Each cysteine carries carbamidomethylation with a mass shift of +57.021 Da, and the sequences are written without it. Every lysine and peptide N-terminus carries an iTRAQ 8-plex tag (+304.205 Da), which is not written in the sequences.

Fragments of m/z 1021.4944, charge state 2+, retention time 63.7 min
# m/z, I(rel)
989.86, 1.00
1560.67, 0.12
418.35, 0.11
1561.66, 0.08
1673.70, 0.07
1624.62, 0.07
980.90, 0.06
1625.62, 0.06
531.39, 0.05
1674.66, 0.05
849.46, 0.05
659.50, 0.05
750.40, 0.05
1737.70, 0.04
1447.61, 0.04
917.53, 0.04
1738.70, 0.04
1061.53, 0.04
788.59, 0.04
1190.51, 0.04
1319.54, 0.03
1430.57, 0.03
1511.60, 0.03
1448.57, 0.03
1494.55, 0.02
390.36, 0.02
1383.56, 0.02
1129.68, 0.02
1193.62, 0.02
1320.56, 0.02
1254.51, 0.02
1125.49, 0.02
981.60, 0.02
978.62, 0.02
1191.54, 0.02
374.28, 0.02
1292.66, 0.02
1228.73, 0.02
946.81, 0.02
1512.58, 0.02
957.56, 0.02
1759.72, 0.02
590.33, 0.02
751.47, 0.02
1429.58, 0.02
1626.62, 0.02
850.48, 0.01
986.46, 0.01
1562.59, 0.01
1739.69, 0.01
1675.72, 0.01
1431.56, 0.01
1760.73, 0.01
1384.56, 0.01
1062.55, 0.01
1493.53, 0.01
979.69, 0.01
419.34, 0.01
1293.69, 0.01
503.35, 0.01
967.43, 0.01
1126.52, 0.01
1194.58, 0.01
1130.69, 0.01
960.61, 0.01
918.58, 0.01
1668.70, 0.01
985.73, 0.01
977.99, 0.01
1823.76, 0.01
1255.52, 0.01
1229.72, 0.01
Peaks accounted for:
- 374.28: y4
- 590.33: y6
- 750.40: y7
- 849.46: y8
- 1125.49: y10
- 1254.51: y11
- 1383.56: y12
- 1511.60: y13
- 1624.62: y14
- 418.35: b1
- 531.39: b2
- 659.50: b3
- 788.59: b4
- 917.53: b5
- 1193.62: b7
- 1494.55: y13-NH3
- 390.36: a1
- 419.34: b1 13C
- 751.47: y7 13C
- 850.48: y8 13C
- 918.58: b5 13C
- 1126.52: y10 13C
- 1194.58: b7 13C
- 1255.52: y11 13C
- 1384.56: y12 13C
- 1512.58: y13 13C
- 1625.62: y14 13C
Potential peptides:
1) IIQEEM(ox)EVCSEAAGR (0.99)
Modified residues: oxidation on M6
Molecular formula: C76[13C]7H140N23[15N]O31S2
Precursor mass error: -1.0 ppm
Intensity explained: 28%
Cleavages seen: 9 of 14
Measured neutral mass: 2040.974 Da
Residues whose order the peaks leave open: M6-E7, S10-E11, A12-R15

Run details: The origin of the sample is Rattus rattus. Sample details: material: INS-1E insulinoma cells; strain: INS-1E. Cleaved with trypsin. Acquired on LTQ Orbitrap Velos with CID. Expect fragment mass errors of up to 0.5 m/z.